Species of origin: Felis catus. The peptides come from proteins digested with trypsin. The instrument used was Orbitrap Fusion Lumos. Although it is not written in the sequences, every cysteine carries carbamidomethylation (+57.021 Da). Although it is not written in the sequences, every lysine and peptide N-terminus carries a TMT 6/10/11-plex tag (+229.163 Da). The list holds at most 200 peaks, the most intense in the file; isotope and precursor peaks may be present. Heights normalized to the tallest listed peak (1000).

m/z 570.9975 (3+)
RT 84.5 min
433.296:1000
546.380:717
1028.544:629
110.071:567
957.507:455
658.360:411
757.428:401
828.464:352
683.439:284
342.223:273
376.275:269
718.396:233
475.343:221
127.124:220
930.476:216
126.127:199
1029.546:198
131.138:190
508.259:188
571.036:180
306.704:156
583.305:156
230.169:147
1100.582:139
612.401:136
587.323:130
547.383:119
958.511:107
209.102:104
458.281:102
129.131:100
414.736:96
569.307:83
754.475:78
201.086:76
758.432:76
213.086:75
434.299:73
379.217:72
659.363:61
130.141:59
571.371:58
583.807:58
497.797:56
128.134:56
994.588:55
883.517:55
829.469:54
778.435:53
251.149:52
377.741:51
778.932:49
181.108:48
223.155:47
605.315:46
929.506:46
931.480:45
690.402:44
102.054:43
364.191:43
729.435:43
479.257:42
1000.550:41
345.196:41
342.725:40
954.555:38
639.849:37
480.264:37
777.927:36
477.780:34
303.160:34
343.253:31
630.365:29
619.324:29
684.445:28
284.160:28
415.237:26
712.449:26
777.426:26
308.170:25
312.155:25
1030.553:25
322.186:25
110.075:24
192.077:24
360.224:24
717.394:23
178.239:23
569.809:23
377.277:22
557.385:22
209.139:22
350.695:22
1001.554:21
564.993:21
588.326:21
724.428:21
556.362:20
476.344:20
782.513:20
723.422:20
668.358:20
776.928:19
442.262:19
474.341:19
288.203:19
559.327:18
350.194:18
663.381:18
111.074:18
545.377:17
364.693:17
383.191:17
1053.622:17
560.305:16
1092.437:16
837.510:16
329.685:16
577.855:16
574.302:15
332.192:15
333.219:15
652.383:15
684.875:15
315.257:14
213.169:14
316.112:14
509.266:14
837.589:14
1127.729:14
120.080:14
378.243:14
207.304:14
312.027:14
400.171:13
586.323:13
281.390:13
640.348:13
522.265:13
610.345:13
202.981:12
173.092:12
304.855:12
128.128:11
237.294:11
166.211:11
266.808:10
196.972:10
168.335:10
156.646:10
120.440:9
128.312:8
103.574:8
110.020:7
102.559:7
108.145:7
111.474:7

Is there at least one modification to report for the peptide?
No, nothing to report.

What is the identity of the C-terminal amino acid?
Lysine (K)

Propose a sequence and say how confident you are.
LDEAVAEAHLGK, very strong, 99%

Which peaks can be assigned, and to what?
102.05 -> Imm-E; 110.07 -> Imm-H; 111.07 -> Imm-H iso1; 126.13 -> reporter; 127.12 -> reporter; 128.13 -> reporter; 128.13 -> reporter; 129.13 -> reporter; 130.14 -> reporter; 131.14 -> reporter; 173.09 -> EA-CO internal; 181.11 -> AH-CO internal; 201.09 -> EA internal; 209.10 -> AH internal; 223.16 -> HL-CO internal; 230.17 -> cleaved tag; 251.15 -> HL internal; 308.17 -> HLG internal; 315.26 -> a1; 316.11 -> DEA internal; 322.19 -> AHL internal; 342.22 -> y4++; 342.73 -> y4++ iso1; 343.25 -> b1; 376.28 -> y1; 377.28 -> y1 iso1; 377.74 -> y5++; 378.24 -> y5++ iso1; 433.30 -> y2; 434.30 -> y2 iso1; 442.26 -> y6++; 458.28 -> b2; 477.78 -> y7++; 546.38 -> y3; 547.38 -> y3 iso1; 559.33 -> a3; 564.99 -> precursor-H2O+++; 569.31 -> b3-H2O; 574.30 -> b9-H2O++; 583.31 -> b9++; 583.81 -> b9++ iso1; 587.32 -> b3; 588.33 -> b3 iso1; 630.37 -> a4; 639.85 -> b10++; 640.35 -> b10++ iso1; 658.36 -> b4; 659.36 -> b4 iso1; 668.36 -> b11++; 683.44 -> y4; 684.45 -> y4 iso1; 684.88 -> y11++; 729.44 -> a5; 754.48 -> y5; 757.43 -> b5; 758.43 -> b5 iso1; 828.46 -> b6; 829.47 -> b6 iso1; 883.52 -> y6; 954.56 -> y7; 957.51 -> b7; 958.51 -> b7 iso1; 1000.55 -> a8; 1001.55 -> a8 iso1; 1028.54 -> b8; 1029.55 -> b8 iso1; 1030.55 -> b8 iso2; 1053.62 -> y8

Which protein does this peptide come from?
S-adenosyl-L-homocysteine hydrolase NAD binding domain-containing protein (AHCY, A0ABI7Z0G6), residues 398 to 409.

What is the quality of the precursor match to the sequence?
With a calculated m/z of 570.9979, the error comes to -0.6 ppm.